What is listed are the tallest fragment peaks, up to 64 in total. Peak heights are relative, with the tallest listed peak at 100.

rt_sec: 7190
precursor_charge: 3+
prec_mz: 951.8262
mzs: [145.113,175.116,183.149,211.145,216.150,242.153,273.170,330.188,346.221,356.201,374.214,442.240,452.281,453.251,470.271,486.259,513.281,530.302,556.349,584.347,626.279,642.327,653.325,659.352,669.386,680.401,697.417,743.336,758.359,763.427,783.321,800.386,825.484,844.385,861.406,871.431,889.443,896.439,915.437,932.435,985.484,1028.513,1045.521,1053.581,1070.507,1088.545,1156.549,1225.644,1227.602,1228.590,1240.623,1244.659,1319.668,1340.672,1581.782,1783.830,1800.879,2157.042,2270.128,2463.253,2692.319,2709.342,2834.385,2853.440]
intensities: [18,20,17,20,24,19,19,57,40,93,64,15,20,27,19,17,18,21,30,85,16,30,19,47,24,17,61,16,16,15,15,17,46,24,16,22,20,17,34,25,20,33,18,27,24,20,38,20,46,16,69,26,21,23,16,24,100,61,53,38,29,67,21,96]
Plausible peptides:
- (+144.10)-AGTPLIQIDNSNQLAQLASDEAQRR: 0.99
PTMs: an iTRAQ 4-plex tag on the N-terminus
Molecular formula: C116[13C]3H201N38[15N]O42
Mass error: -10.3 ppm
Share of listed intensity explained: 69%
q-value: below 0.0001
Organism: Acidithiobacillus ferrooxidans
Precursor neutral mass: 2852.457 Da
Ion assignments: 175.116 y(1); 216.150 b(1); 273.170 b(2); 330.188 y(5)^2; 346.221 a(3); 356.201 b(3)-H2O; 374.214 b(3); 442.240 y(3)-NH3; 452.281 int. PLIQ; 453.251 b(4)-H2O; 513.281 y(4)-NH3; 530.302 y(4); 556.349 a(5); 584.347 b(5); 642.327 y(5)-NH3; 659.352 y(5); 697.417 b(6); 825.484 b(7); 844.385 y(7)-NH3; 861.406 y(7); 915.437 y(8)-NH3; 932.435 y(8); 1028.513 y(9)-NH3; 1045.521 y(9); 1053.581 b(9); 1070.507 y(19)-NH3^2; 1156.549 y(10)-NH3; 1227.602 y(11)-NH3; 1240.623 y(22)^2; 1319.668 y(24)^2; 1340.672 y(12)-NH3; 1581.782 y(14)-H2O; 1783.830 y(16)-NH3; 1800.879 y(16); 2157.042 y(19); 2270.128 y(20); 2463.253 y(22)-NH3

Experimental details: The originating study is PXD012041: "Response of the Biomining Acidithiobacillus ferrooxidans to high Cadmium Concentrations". Biological source: Acidithiobacillus ferrooxidans ATCC 53993. Sample conditions: strain: ATCC 53993; material: cells; itraq mix: control (114), adapted to 100 mM CdSO4 (115), 60 min shock in 75 mM CdSO4 (116). Protein cleavage by trypsin. Source instrument: TripleTOF 5600.